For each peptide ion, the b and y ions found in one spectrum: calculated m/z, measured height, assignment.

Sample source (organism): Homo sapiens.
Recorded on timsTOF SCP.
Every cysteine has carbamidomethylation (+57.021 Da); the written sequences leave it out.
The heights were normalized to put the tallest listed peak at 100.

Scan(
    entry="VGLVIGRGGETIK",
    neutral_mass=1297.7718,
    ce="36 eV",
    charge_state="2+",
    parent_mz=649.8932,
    data=[
    (361.245,100,"y3"),
    (369.250,71,"b4"),
    (817.453,24,"y8"),
    (930.537,11,"y9"),
    (1029.605,41,"y10"),
    (1039.589,71,"b11")
]
)

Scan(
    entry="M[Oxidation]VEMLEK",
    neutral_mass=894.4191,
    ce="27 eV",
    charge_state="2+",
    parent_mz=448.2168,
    data=[
    (276.155,100,"y2"),
    (376.154,65,"b3"),
    (389.239,45,"y3"),
    (507.194,40,"b4"),
    (520.280,54,"y4"),
    (649.323,65,"y5"),
    (748.391,79,"y6")
]
)

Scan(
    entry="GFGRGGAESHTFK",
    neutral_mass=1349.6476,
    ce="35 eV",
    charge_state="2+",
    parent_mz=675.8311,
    data=[
    (294.181,54,"y2"),
    (395.229,86,"y3"),
    (418.220,100,"b4"),
    (603.300,45,"b7"),
    (619.320,32,"y5"),
    (732.342,50,"b8"),
    (748.362,45,"y6"),
    (819.374,64,"b9"),
    (819.400,59,"y7"),
    (933.442,95,"y9"),
    (956.433,38,"b10"),
    (1057.481,17,"b11")
]
)

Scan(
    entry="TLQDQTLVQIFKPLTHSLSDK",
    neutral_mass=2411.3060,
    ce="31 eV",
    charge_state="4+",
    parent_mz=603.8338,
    data=[
    (343.198,73,"b3"),
    (349.172,56,"y3"),
    (394.201,5,"y7^2"),
    (462.256,68,"y4"),
    (499.269,50,"y9^2"),
    (549.288,64,"y5"),
    (563.317,54,"y10^2"),
    (586.283,38,"b5"),
    (636.851,100,"y11^2"),
    (686.347,55,"y6"),
    (693.393,89,"y12^2"),
    (757.422,40,"y13^2"),
    (787.394,60,"y7"),
    (806.956,58,"y14^2"),
    (813.467,24,"b14^2"),
    (863.499,77,"y15^2"),
    (900.479,47,"y8"),
    (914.022,71,"y16^2"),
    (978.052,51,"y17^2"),
    (997.531,39,"y9")
]
)

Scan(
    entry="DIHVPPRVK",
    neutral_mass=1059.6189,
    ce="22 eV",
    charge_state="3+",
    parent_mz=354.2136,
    data=[
    (298.698,81,"y5^2"),
    (465.246,81,"b4"),
    (499.335,88,"y4"),
    (596.388,100,"y5"),
    (695.456,75,"y6")
]
)

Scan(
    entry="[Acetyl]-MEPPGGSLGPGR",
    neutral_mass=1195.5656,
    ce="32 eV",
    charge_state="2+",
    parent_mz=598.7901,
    data=[
    (329.193,87,"y3"),
    (386.215,65,"y4"),
    (497.206,44,"b4"),
    (499.299,100,"y5"),
    (698.281,69,"b7"),
    (797.426,83,"y9"),
    (894.479,80,"y10")
]
)

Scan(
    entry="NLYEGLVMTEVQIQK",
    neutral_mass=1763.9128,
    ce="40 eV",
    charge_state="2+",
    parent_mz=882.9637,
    data=[
    (228.134,68,"b2"),
    (275.171,62,"y2"),
    (388.255,58,"y3"),
    (391.198,100,"b3"),
    (516.314,57,"y4"),
    (520.240,62,"b4"),
    (577.262,27,"b5"),
    (615.382,48,"y5"),
    (690.346,68,"b6"),
    (744.425,62,"y6"),
    (789.414,67,"b7"),
    (845.473,20,"y7"),
    (920.455,24,"b8"),
    (976.513,59,"y8"),
    (1021.502,16,"b9"),
    (1075.582,30,"y9"),
    (1188.666,38,"y10"),
    (1245.687,12,"y11"),
    (1249.613,19,"b11"),
    (1374.730,10,"y12"),
    (1537.793,28,"y13")
]
)